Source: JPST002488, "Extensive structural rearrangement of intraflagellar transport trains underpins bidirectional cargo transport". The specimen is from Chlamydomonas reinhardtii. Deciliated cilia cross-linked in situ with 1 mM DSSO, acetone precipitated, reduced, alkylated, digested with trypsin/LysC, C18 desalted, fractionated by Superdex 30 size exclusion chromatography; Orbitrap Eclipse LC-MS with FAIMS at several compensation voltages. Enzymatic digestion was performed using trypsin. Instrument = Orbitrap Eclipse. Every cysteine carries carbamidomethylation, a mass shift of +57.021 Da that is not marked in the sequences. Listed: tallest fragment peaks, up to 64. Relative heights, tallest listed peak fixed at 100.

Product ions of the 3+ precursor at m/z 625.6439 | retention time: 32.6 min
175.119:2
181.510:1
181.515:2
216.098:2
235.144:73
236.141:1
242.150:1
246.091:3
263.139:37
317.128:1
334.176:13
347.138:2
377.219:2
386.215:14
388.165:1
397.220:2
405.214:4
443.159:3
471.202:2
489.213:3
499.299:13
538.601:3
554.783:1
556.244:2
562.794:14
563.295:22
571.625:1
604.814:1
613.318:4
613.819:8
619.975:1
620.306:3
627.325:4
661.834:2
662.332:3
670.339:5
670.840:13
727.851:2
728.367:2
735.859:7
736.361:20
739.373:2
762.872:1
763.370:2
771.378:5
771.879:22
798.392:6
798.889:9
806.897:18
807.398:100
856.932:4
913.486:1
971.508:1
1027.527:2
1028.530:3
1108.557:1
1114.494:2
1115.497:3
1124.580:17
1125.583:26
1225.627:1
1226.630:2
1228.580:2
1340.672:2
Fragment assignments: {"175.12": "y1", "386.22": "y3", "499.30": "y4", "728.37": "y6", "913.49": "y8", "1027.53": "y10", "1124.58": "y11", "562.79": "y11 2+", "1225.63": "y12", "613.32": "y12 2+", "670.34": "y13 2+", "735.86": "y14 2+", "771.38": "y15 2+", "806.90": "y16 2+", "263.14": "b2", "334.18": "b3", "405.21": "b4", "762.87": "y15-NH3 2+", "736.36": "b15-H2O 2+", "235.14": "a2", "377.22": "a4", "216.10": "int. NT", "242.15": "int. VAA", "246.09": "int. MN", "317.13": "int. AMN", "347.14": "int. MNT", "388.17": "int. AAMN", "397.22": "int. PGGGK", "763.37": "y15-NH3 2+ isotope"}
Best candidate: YVAAMNTPGGGKNDIPNR - high
Chemical formula: C79H127N25O26S | Calculated mass: 1873.9105 Da | Error: -0.3 ppm | Share of listed intensity explained: 51% | Cleavages seen: 12 of 17 | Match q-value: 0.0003 | Precursor neutral mass: 1873.910 Da